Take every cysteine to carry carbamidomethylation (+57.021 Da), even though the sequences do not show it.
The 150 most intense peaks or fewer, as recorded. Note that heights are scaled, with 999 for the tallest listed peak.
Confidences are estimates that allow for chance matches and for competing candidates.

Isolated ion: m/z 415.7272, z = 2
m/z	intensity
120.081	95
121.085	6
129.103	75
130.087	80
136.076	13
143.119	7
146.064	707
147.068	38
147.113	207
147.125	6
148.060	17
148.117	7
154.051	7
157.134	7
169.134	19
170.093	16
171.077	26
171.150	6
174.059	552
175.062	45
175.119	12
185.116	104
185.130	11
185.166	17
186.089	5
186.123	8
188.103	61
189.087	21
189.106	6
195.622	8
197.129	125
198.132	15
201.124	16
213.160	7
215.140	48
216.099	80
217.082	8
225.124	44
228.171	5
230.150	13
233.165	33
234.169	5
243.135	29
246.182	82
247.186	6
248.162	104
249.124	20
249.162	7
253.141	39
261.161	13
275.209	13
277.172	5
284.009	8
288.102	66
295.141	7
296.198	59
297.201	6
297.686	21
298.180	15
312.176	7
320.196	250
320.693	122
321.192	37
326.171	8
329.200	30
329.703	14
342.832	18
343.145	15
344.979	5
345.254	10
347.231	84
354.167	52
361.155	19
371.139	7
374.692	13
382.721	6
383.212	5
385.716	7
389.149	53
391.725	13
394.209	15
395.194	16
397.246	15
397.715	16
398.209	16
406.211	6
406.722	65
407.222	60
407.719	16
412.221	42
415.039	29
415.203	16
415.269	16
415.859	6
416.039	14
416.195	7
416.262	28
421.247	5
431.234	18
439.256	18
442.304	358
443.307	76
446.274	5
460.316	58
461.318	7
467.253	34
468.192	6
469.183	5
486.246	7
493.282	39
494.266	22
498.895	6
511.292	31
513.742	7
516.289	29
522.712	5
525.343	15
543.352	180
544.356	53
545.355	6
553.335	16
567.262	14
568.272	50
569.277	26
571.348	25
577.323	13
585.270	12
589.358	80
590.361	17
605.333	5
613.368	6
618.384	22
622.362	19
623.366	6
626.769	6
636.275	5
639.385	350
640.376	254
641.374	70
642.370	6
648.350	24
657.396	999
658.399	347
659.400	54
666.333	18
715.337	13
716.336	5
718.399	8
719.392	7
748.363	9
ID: [+42.0106]-MNTPVVK
Certainty: 99%
Runners-up: nothing close
Elemental formula: C36H63N9O11S
Intensity explained: 69%
Bonds covered: 6 of 6
Organism: Homo sapiens
Peaks accounted for: y(1) = 147.113 | y(2) = 246.182 | y(3) = 345.254 | y(4) = 442.304 | y(5) = 543.352 | y(6) = 657.396 | y(6)++ = 329.200 | b(1) = 174.059 | b(2) = 288.102 | b(3) = 389.149 | b(5) = 585.270 | y(1)-H2O = 129.103 | y(1)-NH3 = 130.087 | y(2)-H2O = 228.171 | y(5)-H2O = 525.343 | y(6)-H2O = 639.385 | y(6)-H2O++ = 320.196 | b(3)-H2O = 371.139 | b(4)-H2O = 468.192 | b(5)-H2O = 567.262 | b(6)-H2O = 666.333 | a(1) = 146.064 | a(3) = 361.155 | prec-H2O++ = 406.722 | int PV-CO = 169.134 | int NT-CO = 188.103 | int PV = 197.129 | int NT = 216.099 | int PVV = 296.198 | int TPVV = 397.246 | int NTPV = 412.221 | a(1) isotope = 147.068 | y(1) isotope = 148.117 | b(1) isotope = 175.062 | int NT-CO isotope = 189.106 | int PV isotope = 198.132 | y(2) isotope = 247.186 | int PVV isotope = 297.201 | y(6)++ isotope = 329.703 | prec-H2O++ isotope = 407.222 | prec-H2O++ 2nd isotope = 407.719 | y(4) isotope = 443.307 | y(5) isotope = 544.356 | y(5) 2nd isotope = 545.355 | y(6) isotope = 658.399 | y(6) 2nd isotope = 659.400

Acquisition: Sample from Homo sapiens. Ions fragmented via HCD.